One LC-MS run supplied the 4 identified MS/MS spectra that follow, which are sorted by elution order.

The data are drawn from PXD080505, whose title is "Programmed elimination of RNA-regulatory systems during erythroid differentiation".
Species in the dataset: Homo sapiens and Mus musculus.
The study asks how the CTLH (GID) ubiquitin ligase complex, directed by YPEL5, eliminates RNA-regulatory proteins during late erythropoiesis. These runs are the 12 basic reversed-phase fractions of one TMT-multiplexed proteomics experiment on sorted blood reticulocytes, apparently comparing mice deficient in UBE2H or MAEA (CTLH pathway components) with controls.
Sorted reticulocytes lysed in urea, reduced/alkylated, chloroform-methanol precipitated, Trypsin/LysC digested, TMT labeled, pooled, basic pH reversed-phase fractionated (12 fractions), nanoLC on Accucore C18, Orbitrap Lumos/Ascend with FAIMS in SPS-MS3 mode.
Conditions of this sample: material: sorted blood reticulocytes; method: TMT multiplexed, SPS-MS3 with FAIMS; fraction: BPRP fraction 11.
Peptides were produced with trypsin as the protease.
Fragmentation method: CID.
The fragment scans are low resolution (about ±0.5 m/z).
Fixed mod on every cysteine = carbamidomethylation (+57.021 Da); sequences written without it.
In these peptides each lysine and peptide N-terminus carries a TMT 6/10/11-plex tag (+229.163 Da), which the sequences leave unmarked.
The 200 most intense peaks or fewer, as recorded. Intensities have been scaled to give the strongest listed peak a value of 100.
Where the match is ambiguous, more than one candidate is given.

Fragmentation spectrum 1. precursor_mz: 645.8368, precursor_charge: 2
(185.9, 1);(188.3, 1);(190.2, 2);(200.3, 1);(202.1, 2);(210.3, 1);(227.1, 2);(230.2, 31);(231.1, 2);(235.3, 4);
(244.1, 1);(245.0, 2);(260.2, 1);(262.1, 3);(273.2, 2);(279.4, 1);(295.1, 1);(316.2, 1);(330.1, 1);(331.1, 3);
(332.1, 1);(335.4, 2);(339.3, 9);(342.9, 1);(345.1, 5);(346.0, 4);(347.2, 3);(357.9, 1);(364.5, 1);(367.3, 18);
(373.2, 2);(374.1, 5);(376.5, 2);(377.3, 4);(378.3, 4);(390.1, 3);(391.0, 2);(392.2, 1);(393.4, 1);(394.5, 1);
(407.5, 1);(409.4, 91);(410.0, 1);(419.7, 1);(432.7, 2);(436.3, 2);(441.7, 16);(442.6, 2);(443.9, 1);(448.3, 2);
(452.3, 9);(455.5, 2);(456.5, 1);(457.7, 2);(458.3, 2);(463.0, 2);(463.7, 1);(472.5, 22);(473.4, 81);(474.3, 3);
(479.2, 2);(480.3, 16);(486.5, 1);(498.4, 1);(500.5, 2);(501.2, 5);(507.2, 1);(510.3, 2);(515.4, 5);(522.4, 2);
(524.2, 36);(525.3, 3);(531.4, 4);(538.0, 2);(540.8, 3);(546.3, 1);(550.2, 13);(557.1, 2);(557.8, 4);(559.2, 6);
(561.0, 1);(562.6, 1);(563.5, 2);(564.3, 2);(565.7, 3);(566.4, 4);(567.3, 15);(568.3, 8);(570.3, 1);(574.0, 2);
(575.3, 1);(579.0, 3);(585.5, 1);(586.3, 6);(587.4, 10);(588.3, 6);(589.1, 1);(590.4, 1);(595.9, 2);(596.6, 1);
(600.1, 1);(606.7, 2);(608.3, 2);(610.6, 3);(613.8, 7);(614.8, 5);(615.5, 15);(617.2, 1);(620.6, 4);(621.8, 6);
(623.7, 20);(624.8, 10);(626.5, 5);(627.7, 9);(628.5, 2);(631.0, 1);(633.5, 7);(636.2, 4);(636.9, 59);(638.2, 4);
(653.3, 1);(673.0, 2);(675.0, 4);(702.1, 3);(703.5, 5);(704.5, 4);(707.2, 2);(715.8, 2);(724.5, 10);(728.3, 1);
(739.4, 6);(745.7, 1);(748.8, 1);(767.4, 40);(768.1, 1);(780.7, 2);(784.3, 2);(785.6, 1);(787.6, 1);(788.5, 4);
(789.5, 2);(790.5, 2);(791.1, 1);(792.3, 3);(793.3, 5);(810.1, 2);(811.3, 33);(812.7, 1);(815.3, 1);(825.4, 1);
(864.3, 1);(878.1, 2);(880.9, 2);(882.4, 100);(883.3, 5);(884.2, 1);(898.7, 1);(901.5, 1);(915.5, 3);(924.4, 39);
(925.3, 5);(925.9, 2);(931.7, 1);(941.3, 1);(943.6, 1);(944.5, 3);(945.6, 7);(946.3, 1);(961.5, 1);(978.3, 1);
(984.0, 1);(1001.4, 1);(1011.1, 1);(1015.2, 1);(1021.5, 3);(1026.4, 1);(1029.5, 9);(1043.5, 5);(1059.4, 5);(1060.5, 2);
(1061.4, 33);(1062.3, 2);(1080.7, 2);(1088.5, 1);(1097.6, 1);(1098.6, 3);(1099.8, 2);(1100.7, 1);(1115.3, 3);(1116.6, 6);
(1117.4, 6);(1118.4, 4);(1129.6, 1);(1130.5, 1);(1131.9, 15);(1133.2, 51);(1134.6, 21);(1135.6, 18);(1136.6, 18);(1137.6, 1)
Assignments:
882.4  b6
409.4  y3
636.9  precursor-H2O++
767.4  b5
924.4  y8
524.2  y4
811.3  y7
367.3  b1
480.3  b2
441.7  b6++
567.3  b3
724.5  y6
1029.5  b7
452.3  a2
339.3  a1
1116.6  b8
739.4  a5
883.3  b6 isotope
925.3  y8 isotope
525.3  y4 isotope
262.1  y2
1098.6  b8-H2O
1099.8  b8-H2O isotope
Rank 1: HLSAEDFSR
Est. probability: 99%
Mods: only the fixed ones
Elemental formula: C53[13C]4H88N15[15N]O18
Bonds covered: 7 of 8
Neutral mass: 1289.659 Da

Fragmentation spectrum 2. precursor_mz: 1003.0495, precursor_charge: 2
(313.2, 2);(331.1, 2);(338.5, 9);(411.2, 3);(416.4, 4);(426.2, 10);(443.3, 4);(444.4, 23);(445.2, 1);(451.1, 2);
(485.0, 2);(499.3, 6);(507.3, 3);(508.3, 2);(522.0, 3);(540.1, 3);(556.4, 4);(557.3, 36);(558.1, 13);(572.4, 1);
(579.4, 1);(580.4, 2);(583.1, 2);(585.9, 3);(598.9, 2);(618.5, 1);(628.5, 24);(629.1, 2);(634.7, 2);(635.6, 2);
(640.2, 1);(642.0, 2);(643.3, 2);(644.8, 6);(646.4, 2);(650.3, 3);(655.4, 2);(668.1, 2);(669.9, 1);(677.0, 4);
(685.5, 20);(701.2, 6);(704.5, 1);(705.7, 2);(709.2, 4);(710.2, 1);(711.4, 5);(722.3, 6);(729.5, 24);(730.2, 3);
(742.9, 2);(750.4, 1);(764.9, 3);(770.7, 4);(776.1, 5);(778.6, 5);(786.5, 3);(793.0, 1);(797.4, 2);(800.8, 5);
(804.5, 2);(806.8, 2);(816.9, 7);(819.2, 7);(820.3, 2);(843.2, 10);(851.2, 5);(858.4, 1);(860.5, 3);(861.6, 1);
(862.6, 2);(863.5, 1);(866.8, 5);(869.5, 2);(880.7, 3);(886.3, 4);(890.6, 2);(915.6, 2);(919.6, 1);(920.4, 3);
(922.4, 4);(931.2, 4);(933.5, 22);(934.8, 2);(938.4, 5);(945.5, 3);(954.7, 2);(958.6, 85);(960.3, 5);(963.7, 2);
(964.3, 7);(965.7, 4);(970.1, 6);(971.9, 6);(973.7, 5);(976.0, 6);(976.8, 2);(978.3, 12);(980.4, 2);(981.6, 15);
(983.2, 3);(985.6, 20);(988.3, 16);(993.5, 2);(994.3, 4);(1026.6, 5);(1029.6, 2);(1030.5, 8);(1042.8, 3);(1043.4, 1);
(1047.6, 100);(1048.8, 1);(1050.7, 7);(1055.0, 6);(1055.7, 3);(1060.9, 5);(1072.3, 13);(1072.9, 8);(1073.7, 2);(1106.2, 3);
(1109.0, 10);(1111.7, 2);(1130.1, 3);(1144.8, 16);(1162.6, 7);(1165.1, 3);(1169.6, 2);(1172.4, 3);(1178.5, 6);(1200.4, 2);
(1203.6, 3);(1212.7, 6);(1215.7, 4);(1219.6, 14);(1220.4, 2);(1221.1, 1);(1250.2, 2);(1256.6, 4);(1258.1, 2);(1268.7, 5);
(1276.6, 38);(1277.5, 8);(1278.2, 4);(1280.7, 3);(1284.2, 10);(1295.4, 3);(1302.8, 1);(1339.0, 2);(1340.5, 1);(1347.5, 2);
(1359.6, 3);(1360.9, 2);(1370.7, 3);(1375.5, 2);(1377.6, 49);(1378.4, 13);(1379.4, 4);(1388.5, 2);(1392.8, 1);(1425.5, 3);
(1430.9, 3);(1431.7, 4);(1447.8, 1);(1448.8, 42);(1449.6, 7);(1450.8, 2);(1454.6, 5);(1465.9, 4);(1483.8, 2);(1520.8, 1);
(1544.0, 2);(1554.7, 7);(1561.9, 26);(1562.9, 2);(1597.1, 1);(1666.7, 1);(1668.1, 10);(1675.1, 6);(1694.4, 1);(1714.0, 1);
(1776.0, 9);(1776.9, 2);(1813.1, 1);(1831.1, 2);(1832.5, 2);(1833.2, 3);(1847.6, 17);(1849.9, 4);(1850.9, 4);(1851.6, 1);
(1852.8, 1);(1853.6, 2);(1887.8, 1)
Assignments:
1047.6  y9
958.6  b8
1377.6  y13
1448.8  y14
1276.6  y12
557.3  b3
1561.9  y15
628.5  b4
729.5  b5
444.4  b2
933.5  y8
1219.6  y11
558.1  b3 isotope
843.2  b7
426.2  b2-H2O
1668.1  b15
338.5  y2
1277.5  y12 isotope
1554.7  b14
1449.6  y14 isotope
1162.6  y10
711.4  b5-H2O
1431.7  y14-NH3
416.4  a2
1359.6  y13-H2O
786.5  b6
1370.7  b12
1831.1  b16
915.6  y8-H2O
331.1  b1
1562.9  y15 isotope
1220.4  y11 isotope
1048.8  y9 isotope
Rank 1: TLLATGGDNPNSLAIYR
Est. probability: 99%
Mods: only the fixed ones
Elemental formula: C85[13C]4H146N23[15N]O28
Bonds covered: 13 of 16
Neutral mass: 2004.084 Da

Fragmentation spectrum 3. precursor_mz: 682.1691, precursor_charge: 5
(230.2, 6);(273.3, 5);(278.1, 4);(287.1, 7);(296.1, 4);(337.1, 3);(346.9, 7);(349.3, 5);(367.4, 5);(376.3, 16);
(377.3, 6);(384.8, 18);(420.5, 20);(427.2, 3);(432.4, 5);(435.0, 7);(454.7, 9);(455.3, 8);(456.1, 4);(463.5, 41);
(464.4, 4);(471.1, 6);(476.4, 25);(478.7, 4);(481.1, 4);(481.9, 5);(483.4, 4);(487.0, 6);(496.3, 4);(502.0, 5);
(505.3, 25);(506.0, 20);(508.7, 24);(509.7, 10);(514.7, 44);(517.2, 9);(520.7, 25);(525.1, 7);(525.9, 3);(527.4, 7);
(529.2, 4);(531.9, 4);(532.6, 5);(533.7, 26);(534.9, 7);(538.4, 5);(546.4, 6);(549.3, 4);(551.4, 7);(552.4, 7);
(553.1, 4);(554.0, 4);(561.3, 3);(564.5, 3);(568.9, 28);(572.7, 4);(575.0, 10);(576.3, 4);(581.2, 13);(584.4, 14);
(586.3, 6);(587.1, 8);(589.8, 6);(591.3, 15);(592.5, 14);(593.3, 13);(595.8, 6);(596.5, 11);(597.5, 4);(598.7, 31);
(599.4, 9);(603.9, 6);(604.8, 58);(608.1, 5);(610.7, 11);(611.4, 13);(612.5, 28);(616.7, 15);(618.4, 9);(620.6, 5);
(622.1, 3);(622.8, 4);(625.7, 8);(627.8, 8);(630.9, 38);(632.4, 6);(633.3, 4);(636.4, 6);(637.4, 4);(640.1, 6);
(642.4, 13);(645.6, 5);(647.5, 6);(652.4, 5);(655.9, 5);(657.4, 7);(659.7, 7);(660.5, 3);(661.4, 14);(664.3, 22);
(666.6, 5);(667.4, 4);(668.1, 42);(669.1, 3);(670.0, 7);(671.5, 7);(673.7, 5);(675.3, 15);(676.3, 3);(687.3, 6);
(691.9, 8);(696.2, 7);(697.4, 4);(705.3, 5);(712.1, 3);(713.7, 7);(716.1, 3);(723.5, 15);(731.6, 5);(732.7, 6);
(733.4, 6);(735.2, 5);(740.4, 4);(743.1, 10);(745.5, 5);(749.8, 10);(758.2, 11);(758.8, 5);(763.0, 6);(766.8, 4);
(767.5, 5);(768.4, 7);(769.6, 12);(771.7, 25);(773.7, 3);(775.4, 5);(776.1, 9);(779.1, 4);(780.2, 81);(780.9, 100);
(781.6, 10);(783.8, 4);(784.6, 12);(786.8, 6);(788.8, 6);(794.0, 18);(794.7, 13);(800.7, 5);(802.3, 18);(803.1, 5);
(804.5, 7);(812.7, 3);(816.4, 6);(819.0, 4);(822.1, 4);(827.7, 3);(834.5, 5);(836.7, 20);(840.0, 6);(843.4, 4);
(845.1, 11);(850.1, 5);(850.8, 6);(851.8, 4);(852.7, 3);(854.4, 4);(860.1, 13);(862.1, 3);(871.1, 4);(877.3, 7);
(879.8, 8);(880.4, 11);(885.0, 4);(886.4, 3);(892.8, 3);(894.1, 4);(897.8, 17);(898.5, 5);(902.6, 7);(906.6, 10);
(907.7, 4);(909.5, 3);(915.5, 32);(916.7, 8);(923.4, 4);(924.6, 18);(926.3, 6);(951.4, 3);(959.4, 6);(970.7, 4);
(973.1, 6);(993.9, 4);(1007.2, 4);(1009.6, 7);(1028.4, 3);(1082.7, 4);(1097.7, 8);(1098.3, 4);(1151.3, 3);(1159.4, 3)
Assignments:
780.9  y14++
463.5  y2
915.5  b19-H2O++
568.9  y9++
612.5  y10++
836.7  b17-H2O++
924.6  b19++
802.3  b16++
376.3  y1
591.3  y3
584.4  b4
464.4  y2 isotope
Rank 1: VLAALAASTGSSSVASSSAPPAASSGQATTQSK
Est. probability: 90%
Mods: only the fixed ones
Elemental formula: C137[13C]8H246N38[15N]2O53
Bonds covered: 8 of 32
Neutral mass: 3405.809 Da

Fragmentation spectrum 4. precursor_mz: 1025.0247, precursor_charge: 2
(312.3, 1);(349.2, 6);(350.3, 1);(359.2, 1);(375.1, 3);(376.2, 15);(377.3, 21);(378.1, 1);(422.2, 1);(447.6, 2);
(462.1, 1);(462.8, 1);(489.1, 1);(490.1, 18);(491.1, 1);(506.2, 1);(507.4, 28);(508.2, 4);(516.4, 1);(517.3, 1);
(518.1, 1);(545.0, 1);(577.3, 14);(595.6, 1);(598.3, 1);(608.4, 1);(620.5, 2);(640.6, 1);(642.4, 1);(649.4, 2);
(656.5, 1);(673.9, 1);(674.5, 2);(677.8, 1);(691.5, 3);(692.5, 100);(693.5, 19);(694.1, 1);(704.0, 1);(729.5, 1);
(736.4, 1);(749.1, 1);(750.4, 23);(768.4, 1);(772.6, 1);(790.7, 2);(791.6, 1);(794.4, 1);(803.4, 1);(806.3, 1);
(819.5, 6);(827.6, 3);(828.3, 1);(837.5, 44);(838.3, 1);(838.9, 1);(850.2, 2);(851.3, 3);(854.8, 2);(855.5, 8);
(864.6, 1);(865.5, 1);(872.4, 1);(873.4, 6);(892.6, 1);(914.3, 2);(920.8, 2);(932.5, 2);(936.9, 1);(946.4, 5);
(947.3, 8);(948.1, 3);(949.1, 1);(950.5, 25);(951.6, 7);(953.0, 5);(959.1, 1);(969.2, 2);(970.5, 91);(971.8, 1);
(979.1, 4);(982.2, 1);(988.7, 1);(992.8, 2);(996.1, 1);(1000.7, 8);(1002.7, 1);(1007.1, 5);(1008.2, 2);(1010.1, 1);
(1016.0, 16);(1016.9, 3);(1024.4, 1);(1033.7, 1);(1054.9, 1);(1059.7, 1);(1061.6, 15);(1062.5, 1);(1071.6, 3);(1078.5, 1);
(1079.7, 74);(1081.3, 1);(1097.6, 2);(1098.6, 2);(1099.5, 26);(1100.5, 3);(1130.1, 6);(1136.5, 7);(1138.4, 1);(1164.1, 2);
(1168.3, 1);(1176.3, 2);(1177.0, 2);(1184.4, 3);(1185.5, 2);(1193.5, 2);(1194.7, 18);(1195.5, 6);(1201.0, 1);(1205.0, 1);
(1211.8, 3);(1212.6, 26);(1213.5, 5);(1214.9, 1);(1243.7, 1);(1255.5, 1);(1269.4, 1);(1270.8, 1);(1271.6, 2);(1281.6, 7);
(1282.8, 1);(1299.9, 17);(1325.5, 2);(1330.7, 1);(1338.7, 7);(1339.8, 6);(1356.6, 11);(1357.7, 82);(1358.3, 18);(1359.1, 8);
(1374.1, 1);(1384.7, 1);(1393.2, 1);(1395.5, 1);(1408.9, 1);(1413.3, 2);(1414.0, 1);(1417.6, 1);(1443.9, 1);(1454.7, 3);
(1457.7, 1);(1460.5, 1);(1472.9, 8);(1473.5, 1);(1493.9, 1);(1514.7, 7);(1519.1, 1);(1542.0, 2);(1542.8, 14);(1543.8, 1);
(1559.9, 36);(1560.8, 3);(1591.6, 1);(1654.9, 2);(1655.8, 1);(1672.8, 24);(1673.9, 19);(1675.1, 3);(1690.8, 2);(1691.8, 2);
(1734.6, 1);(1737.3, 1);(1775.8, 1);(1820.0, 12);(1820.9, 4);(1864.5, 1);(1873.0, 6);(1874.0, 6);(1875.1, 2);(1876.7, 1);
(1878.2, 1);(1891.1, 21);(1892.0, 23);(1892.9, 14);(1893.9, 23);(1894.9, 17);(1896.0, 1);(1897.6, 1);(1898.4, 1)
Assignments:
692.5  b4
970.5  b6
1357.7  y9
1079.7  y7
837.5  y5
1559.9  y11
507.4  y2
1099.5  b7
1212.6  b8
950.5  y6
1672.8  y12
750.4  y4
377.3  b1
693.5  y3
1194.7  y8
1299.9  b9
1016.0  precursor-H2O++
376.2  y1
1061.6  y7-H2O
1542.8  b11
577.3  b3
1356.6  b10
1472.9  y10
855.5  b5
1281.6  b9-H2O
951.6  y6 isotope
1338.7  b10-H2O
1339.8  b10-H2O isotope
819.5  y5-H2O
1213.5  b8 isotope
1100.5  b7 isotope
1560.8  y11 isotope
827.6  a5
1071.6  a7
1454.7  y10-H2O
674.5  b4-H2O
1271.6  a9
1543.8  b11 isotope
1062.5  y7-H2O isotope
378.1  b1 isotope
Rank 1: FLSDYDELSGWMK
Est. probability: 99%
Mods: only the fixed ones
Elemental formula: C89[13C]8H143N17[15N]2O27S
Bonds covered: 12 of 12
Neutral mass: 2048.035 Da